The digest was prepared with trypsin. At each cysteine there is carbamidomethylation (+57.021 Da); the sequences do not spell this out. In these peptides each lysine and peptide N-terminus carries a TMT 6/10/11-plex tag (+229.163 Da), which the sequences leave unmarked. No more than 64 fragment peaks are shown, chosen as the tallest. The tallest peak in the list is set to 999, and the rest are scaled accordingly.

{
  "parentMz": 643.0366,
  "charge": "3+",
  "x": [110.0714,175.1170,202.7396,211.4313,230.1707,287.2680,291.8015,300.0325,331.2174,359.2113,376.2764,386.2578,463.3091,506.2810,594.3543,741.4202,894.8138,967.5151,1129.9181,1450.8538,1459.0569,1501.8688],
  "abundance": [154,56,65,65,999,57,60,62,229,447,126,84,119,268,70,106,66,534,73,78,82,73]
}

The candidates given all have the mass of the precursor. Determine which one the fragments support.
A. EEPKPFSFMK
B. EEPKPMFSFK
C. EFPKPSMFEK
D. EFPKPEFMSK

D, sequence EFPKPEFMSK. Totals of matched b and y ions: 3 for A, 2 for B, 4 for C and 7 for D.

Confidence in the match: 99%
Assignments: intact tag at 230.1707; a1 at 331.2174; b1 at 359.2113; y1 at 376.2764; y2 at 463.3091; b2 at 506.2810; y3 at 594.3543; y4 at 741.4202; y6 at 967.5151